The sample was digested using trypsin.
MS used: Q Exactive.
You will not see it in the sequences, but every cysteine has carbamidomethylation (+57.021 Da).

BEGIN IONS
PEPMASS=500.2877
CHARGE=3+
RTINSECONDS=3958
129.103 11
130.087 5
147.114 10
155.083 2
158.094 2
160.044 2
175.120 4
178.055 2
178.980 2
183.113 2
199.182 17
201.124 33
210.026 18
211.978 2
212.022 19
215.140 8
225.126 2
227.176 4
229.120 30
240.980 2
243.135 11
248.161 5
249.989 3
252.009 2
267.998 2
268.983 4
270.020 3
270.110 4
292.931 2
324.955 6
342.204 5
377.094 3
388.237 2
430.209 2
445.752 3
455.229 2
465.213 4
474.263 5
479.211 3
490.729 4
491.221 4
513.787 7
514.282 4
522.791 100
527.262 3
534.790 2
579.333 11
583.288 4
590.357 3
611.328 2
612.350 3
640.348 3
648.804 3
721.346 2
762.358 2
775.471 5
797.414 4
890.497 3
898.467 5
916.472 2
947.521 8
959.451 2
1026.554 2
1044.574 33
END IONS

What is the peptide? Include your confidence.
VEIIPGDGKQTLTK
Estimated probability: 0.99

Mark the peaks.
mz,ion
129.103,y1-H2O
130.087,y1-NH3
147.114,y1
155.083,internal-PG
199.182,internal-II-CO
201.124,a2
215.140,internal-TL
225.126,internal-EI-H2O
227.176,internal-II
229.120,b2
243.135,internal-EI
248.161,y2
270.110,internal-PGD
342.204,b3
388.237,y7^2
445.752,y8^2
455.229,internal-PGDGK
474.263,y9^2
513.787,y10-H2O^2
514.282,y10-NH3^2
522.791,y10^2
579.333,y11^2
583.288,internal-PGDGKQ
590.357,y5
775.471,y7
890.497,y8
947.521,y9
1026.554,y10-H2O
1044.574,y10

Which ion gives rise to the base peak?
m/z 522.791 is labelled y10^2, which refers to the last 10 residues (PGDGKQTLTK), charge 2+.

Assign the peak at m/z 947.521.
The peak at m/z 947.521 belongs to y9, i.e. the last 9 residues (GDGKQTLTK), charge 1+.